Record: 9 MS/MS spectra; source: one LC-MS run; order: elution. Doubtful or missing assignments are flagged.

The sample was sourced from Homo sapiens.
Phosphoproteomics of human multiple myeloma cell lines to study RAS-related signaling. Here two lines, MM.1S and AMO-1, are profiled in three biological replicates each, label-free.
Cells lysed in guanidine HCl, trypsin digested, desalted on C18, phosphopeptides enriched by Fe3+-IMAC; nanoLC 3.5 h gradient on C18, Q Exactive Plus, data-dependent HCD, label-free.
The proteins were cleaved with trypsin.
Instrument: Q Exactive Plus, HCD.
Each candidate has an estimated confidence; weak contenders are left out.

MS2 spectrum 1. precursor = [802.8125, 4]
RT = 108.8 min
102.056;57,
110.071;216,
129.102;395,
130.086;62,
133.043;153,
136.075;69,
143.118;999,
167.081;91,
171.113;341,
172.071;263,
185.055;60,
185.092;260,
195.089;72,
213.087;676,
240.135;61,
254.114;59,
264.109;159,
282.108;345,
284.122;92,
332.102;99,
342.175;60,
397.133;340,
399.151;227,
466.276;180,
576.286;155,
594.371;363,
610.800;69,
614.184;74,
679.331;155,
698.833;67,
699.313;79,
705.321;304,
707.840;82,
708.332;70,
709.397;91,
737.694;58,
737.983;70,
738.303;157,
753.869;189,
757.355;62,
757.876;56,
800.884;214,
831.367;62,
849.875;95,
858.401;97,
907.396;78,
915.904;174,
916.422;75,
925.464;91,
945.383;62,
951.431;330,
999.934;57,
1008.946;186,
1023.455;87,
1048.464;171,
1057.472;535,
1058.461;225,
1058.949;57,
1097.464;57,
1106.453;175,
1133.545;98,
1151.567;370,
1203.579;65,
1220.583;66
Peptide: GLNGC[Carbamidomethyl]DS[Phospho]PDPDADDSVGHS[Phospho]PESEDKYRK picked at isotope +1
Reliability: near certain, 99%
Modifications: carbamidomethylation on C5, phosphorylation on S7 and phosphorylation on S19 | Molecular formula: C123H189N37O58P2S | Theoretical neutral mass: 3206.2173 Da | Residues the ladder does not order: G1-L2, N3-G4, C5-D9, P10-D13, S15-S19, P20-E21, S22-E23, Y26-K28
Peak identities:
466.276 y3
594.371 y4
709.397 y5
925.464 y7
1151.567 y9
576.286 y9++
849.875 y14++
907.396 y15++
1106.453 y19++
737.983 y19+++
171.113 b2
342.175 b4
129.102 y1-H2O
130.086 y1-NH3
1133.545 y9-H2O
1220.583 y10-H3PO4
610.800 y10-H3PO4++
679.331 y11-H3PO4++
707.840 y12-H3PO4++
800.884 y14-H3PO4++
858.401 y15-H3PO4++
915.904 y16-H3PO4++
951.431 y17-H3PO4++
1008.946 y18-H3PO4++
1057.472 y19-H3PO4++
1097.464 y19-H2O++
143.118 a2
172.071 int. NG
185.092 int. PD-CO
195.089 int. GH
213.087 int. PD
284.122 int. PDA
332.102 int. NGC[Carbamidomethyl]
399.151 int. DPDA
102.056 E immonium
110.071 H immonium
133.043 C(cam) immonium
136.075 Y immonium

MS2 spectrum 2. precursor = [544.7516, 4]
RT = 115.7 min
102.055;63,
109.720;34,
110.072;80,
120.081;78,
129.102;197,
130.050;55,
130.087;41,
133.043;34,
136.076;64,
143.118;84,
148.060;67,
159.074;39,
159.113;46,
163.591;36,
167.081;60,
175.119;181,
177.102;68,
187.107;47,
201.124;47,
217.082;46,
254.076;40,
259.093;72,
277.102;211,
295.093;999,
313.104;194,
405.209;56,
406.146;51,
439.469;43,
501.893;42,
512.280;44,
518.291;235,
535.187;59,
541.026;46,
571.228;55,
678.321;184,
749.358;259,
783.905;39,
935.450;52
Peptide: S[Phospho]RKGSSGNASEVSVAC[Carbamidomethyl]LTER picked at isotope +1
Reliability: long shot, 30%
Runners-up: SRKGSSGNAS[Phospho]EVSVAC[Carbamidomethyl]LTER picked at isotope +1 (long shot, 25%); SRKGS[Phospho]SGNASEVSVAC[Carbamidomethyl]LTER picked at isotope +1 (long shot, 15%); SRKGSS[Phospho]GNASEVSVAC[Carbamidomethyl]LTER picked at isotope +1 (long shot, 15%)
The site of the modification is ambiguous.
Peak identities for the first candidate:
175.119 y1
405.209 y3
518.291 y4
678.321 y5
749.358 y6
935.450 y8
571.228 b11++
102.055 E immonium
133.043 C(cam) immonium

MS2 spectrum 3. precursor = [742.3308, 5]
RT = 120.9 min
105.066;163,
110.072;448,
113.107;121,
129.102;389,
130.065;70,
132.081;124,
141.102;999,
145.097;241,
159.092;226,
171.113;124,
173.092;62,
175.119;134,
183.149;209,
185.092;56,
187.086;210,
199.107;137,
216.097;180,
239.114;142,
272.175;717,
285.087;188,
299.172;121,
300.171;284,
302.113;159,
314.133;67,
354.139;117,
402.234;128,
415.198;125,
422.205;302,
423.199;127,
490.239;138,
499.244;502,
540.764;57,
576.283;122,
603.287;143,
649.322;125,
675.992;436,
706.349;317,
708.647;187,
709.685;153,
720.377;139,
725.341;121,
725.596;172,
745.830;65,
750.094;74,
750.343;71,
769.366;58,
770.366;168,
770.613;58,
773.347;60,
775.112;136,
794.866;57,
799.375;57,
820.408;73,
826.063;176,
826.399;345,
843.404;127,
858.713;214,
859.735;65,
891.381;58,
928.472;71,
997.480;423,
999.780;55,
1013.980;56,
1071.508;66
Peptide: IWDPTPSHT[Phospho]PAGAATPGRGDTPGHAT[Phospho]PGHGGATSSAR picked at isotope +1
Reliability: long shot, 30%
Runners-up: IWDPT[Phospho]PSHTPAGAATPGRGDTPGHAT[Phospho]PGHGGATSSAR picked at isotope +1 (long shot, 20%); IWDPTPSHTPAGAAT[Phospho]PGRGDTPGHAT[Phospho]PGHGGATSSAR picked at isotope +1 (long shot, 15%); IWDPTPS[Phospho]HTPAGAATPGRGDTPGHAT[Phospho]PGHGGATSSAR picked at isotope +1 (long shot, 10%)
The site of the modification is ambiguous.
Peak identities for the first candidate:
175.119 y1
649.322 y7
706.349 y8
843.404 y9
422.205 y9++
997.480 y11
499.244 y11++
708.647 y22+++
999.780 y31+++
300.171 b2
415.198 b3
490.239 y11-H2O++
540.764 y12-H3PO4++
576.283 y13-H3PO4++
820.408 b17-H3PO4++
272.175 a2
314.133 int. DPT
423.199 int. TPSH
110.072 H immonium
159.092 W immonium

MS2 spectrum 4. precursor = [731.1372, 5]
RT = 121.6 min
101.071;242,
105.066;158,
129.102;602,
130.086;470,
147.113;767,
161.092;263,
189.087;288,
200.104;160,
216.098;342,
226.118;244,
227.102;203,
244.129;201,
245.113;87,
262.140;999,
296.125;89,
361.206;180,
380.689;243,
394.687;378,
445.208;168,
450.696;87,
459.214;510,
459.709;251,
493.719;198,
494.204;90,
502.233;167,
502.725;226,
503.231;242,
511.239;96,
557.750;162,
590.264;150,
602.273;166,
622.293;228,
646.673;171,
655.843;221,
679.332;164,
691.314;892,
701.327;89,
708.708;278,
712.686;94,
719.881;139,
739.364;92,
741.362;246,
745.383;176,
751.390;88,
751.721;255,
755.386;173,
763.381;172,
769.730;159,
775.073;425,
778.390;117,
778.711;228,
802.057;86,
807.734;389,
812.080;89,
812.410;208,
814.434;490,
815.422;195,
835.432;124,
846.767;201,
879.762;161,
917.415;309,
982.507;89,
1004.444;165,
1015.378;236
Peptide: TSNRYS[Phospho]PESQAQSVHHQRPGSRVS[Phospho]PENLVDK picked at isotope +1
Reliability: likely, 80%
Runners-up: TSNRYS[Phospho]PESQAQSVHHQRPGS[Phospho]RVSPENLVDK picked at isotope +1 (long shot, 10%)
The site of the modification is ambiguous.
Peak identities for the first candidate:
147.113 y1
262.140 y2
361.206 y3
814.434 y7
739.364 y13++
679.332 y17+++
741.362 y19+++
807.734 y21+++
189.087 b2
622.293 b5
1015.378 b8
129.102 y1-H2O
130.086 y1-NH3
244.129 y2-H2O
245.113 y2-NH3
982.507 y9-H3PO4
691.314 b6-H3PO4
394.687 b7-H3PO4++
917.415 b8-H3PO4
459.214 b8-H3PO4++
1004.444 b9-H3PO4
502.725 b9-H3PO4++
602.273 b11-H3PO4++
161.092 a2
200.104 int. QA
216.098 int. SQ
227.102 int. PE
101.071 Q immonium
503.231 b9-H3PO4++ 13C

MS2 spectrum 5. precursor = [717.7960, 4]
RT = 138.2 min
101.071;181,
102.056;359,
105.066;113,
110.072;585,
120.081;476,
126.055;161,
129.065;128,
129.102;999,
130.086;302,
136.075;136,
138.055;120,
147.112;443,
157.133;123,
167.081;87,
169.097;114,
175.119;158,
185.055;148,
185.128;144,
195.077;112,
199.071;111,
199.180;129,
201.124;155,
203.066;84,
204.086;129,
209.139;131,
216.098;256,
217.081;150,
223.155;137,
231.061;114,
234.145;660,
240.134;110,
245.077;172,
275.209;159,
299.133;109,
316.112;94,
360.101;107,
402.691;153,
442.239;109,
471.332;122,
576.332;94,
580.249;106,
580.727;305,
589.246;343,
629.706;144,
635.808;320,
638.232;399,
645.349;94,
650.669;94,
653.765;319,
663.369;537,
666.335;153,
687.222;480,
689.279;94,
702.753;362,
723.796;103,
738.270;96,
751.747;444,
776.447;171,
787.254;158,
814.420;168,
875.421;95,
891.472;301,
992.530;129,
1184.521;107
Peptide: GLRDSHS[Phospho]S[Phospho]EEDEASSQTDLSQTISK picked at isotope +1
Reliability: likely, 75%
Runners-up: GLRDS[Phospho]HSS[Phospho]EEDEASSQTDLSQTISK picked at isotope +1 (long shot, 10%); GLRDS[Phospho]HS[Phospho]SEEDEASSQTDLSQTISK picked at isotope +1 (long shot, 10%)
The site of the modification is ambiguous.
Peak identities for the first candidate:
147.112 y1
234.145 y2
576.332 y5
663.369 y6
776.447 y7
891.472 y8
992.530 y9
442.239 b4
666.335 b6
629.706 b10++
687.222 b11++
751.747 b12++
787.254 b13++
129.102 y1-H2O
130.086 y1-NH3
645.349 y6-H2O
580.727 b10-H3PO4++
638.232 b11-H3PO4++
702.753 b12-H3PO4++
738.270 b13-H3PO4++
185.055 int. DS-H2O
199.071 int. TD-H2O
201.124 int. LS
203.066 int. DS
216.098 int. SQ
217.081 int. TD
245.077 int. ED
316.112 int. DEA
101.071 Q immonium
102.056 E immonium
110.072 H immonium

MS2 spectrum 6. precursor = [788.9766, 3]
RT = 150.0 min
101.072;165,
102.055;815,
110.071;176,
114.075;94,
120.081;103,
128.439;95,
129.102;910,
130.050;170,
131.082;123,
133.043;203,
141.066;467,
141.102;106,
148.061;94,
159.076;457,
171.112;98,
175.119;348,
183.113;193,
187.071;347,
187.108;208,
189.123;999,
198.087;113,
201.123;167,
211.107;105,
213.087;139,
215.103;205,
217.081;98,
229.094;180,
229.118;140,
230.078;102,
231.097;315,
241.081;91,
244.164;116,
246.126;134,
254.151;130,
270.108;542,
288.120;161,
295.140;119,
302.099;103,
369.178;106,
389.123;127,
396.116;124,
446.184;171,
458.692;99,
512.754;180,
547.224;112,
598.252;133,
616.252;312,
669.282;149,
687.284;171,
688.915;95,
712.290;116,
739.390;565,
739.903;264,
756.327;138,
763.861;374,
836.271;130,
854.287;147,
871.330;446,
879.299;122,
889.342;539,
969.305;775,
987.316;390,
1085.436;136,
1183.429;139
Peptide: EC[Carbamidomethyl]RTS[Phospho]ASDVDADNNC[Carbamidomethyl]LGTEVA picked at isotope +1
Reliability: toss-up, 55%
Runners-up: EC[Carbamidomethyl]RT[Phospho]SASDVDADNNC[Carbamidomethyl]LGTEVA picked at isotope +1 (long shot, 10%); EC[Carbamidomethyl]RTSAS[Phospho]DVDADNNC[Carbamidomethyl]LGTEVA picked at isotope +1 (long shot, 5%)
The site of the modification is ambiguous.
Peak identities for the first candidate:
189.123 y2
446.184 b3
547.224 b4
987.316 b8
171.112 y2-H2O
616.252 b5-H3PO4
687.284 b6-H3PO4
854.287 b7-H2O
889.342 b8-H3PO4
969.305 b8-H2O
1183.429 b10-H2O
879.299 b15-H2O++
102.055 a1
270.108 int. GTE-H2O
288.120 int. GTE
302.099 int. DAD
389.123 int. NNC[Carbamidomethyl]
133.043 C(cam) immonium

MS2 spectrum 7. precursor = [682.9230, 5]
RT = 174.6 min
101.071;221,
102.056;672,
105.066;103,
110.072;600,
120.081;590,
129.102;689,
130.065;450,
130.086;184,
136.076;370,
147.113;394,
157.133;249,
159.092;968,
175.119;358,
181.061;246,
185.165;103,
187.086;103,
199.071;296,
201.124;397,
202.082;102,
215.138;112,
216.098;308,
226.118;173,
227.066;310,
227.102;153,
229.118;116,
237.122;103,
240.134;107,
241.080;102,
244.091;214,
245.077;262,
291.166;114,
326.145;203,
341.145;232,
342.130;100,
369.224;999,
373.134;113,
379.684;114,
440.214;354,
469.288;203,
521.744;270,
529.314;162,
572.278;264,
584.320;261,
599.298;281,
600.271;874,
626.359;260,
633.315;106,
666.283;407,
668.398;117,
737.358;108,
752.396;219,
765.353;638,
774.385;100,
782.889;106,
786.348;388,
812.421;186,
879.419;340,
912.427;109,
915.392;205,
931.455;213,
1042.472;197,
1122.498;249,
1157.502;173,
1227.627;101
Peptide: TSHPQDVIEDLS[Phospho]QNSITGEHSQLLDDGHKK picked at isotope +2
Reliability: long shot, 35%
Runners-up: TSHPQDVIEDLSQNS[Phospho]ITGEHSQLLDDGHKK picked at isotope +2 (long shot, 30%); TSHPQDVIEDLSQNSITGEHS[Phospho]QLLDDGHKK picked at isotope +2 (long shot, 10%); TSHPQDVIEDLSQNSIT[Phospho]GEHSQLLDDGHKK picked at isotope +2 (long shot, 10%)
The site of the modification is ambiguous.
Peak identities for the first candidate:
147.113 y1
469.288 y4
584.320 y5
812.421 y7
782.889 y14++
326.145 b3
666.283 b6
765.353 b7
1122.498 b10
129.102 y1-H2O
130.086 y1-NH3
931.455 y17-NH3++
737.358 a7
341.145 int. PQD
440.214 int. PQDV
101.071 Q immonium
102.056 E immonium
110.072 H immonium

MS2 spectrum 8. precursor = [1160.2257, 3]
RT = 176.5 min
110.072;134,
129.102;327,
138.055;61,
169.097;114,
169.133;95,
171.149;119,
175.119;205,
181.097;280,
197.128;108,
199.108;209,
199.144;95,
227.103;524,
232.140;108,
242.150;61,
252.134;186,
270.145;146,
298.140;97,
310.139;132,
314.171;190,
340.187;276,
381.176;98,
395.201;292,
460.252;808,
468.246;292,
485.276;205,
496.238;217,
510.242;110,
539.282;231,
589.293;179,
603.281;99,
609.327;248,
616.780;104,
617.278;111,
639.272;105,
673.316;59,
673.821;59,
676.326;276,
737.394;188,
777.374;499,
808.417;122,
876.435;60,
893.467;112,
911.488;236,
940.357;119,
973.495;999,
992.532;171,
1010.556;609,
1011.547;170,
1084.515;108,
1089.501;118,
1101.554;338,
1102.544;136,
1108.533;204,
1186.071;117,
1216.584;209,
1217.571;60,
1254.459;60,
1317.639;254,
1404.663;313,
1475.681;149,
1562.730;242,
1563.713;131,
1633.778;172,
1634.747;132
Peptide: SSVKT[Phospho]PETVVPTAPELQASASTDQPVTSEPTSR picked at isotope +1
Reliability: toss-up, 45%
Runners-up: S[Phospho]SVKTPETVVPTAPELQASASTDQPVTSEPTSR picked at isotope +1 (long shot, 25%); SS[Phospho]VKTPETVVPTAPELQASASTDQPVTSEPTSR picked at isotope +1 (long shot, 15%); SSVKTPET[Phospho]VVPTAPELQASASTDQPVTSEPTSR picked at isotope +1 (long shot, 5%)
The site of the modification is ambiguous.
Peak identities for the first candidate:
175.119 y1
460.252 y4
589.293 y5
676.326 y6
777.374 y7
876.435 y8
973.495 y9
1101.554 y10
1216.584 y11
1317.639 y12
1404.663 y13
1562.730 y15
1633.778 y16
1108.533 b10
485.276 b5-H3PO4
911.488 b9-H3PO4
1010.556 b10-H3PO4
169.097 int. AP
169.133 int. VP-CO
171.149 int. VV-CO
181.097 int. PT-H2O
197.128 int. VP
199.108 int. PT
199.144 int. VV
227.103 int. PE
242.150 int. LQ
252.134 int. PTA-H2O
270.145 int. PTA
298.140 int. APE
340.187 int. PEL
468.246 int. PELQ
496.238 int. PTAPE
539.282 int. PELQA
609.327 int. PTAPEL

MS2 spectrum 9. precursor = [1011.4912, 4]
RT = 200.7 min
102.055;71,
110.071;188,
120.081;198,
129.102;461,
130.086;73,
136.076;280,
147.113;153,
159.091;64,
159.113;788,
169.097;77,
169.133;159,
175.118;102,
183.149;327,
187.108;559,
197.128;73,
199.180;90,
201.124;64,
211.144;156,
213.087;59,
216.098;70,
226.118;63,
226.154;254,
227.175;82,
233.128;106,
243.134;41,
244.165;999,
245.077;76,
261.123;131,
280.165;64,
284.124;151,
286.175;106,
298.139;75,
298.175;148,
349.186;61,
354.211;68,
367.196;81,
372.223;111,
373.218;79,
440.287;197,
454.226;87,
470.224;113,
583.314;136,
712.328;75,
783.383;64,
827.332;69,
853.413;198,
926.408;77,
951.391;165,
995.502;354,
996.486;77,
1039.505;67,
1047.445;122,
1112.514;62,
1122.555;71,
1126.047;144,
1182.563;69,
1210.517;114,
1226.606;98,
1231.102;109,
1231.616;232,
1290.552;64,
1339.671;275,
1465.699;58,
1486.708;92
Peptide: SVVS[Phospho]DLEADDVKGSVPLSSSPPATHFPDETEITNPVPK picked at isotope +1
Reliability: likely, 70%
Runners-up: SVVSDLEADDVKGS[Phospho]VPLSSSPPATHFPDETEITNPVPK picked at isotope +1 (long shot, 15%)
The site of the modification is ambiguous.
Peak identities for the first candidate:
147.113 y1
244.165 y2
440.287 y4
1339.671 y12
995.502 y18++
1126.047 y21++
187.108 b2
286.175 b3
129.102 y1-H2O
130.086 y1-NH3
226.154 y2-H2O
169.097 b2-H2O
470.224 b5-H3PO4
583.314 b6-H3PO4
783.383 b8-H3PO4
1112.514 b11-H3PO4
159.113 a2
169.133 int. VP-CO
183.149 int. PL-CO
197.128 int. VP
201.124 int. LS
211.144 int. PL
213.087 int. PD
216.098 int. TN
243.134 int. LE
245.077 int. DE
280.165 int. PLS-H2O
298.175 int. PLS
367.196 int. PPAT
372.223 int. VKGS
102.055 E immonium
110.071 H immonium
120.081 F immonium